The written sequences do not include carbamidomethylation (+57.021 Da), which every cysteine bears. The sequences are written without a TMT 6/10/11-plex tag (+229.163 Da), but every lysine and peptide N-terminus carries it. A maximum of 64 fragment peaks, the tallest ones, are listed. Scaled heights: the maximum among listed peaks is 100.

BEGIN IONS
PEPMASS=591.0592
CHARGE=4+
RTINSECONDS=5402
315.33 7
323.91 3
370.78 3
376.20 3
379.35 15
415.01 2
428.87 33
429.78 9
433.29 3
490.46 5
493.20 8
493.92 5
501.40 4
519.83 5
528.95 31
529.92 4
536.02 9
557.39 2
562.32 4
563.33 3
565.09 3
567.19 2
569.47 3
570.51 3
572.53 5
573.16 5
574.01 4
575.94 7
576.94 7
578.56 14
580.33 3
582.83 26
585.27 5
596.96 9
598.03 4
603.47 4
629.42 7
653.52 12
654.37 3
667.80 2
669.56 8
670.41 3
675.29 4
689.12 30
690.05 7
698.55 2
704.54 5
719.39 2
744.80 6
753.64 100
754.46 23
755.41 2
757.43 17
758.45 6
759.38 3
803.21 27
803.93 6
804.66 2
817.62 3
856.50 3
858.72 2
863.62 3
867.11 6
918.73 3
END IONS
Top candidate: AEAQQVEALPGPSLDQWHR
Match confidence: 99%
Could also be: none
Mods: only the fixed ones
Calculated mass: 2360.2076 Da
Matched intensity: 57%
Bond coverage: 7 of 18
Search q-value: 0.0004
Taxon: Homo sapiens
Neutral mass: 2360.208 Da
Fragment annotation:
* 753.64 = y13^2
* 428.87 = b6^2
* 528.95 = b8^2
* 689.12 = y12^2
* 803.21 = y14^2
* 757.43 = b5
* 379.35 = b5^2
* 578.56 = y15^3
* 653.52 = y11^2 or b11-18^2
* 536.02 = y14^3
* 596.96 = y10^2
* 629.42 = b4
* 758.45 = b5 isotope
* 501.40 = b3
* 856.50 = b6

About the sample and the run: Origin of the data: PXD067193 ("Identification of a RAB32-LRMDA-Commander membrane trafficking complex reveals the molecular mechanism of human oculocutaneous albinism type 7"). The origin of the sample is Homo sapiens. Sample conditions: material: GFP-trap pulldown from cultured cells; treatment: GFP-trap pull-down; method: TMT 10plex, high-pH fractionated, SPS-MS3, Proteome Discoverer result file. The protease used was trypsin. Fragmentation was carried out by CID. Fragment m/z values are accurate only to about 0.5.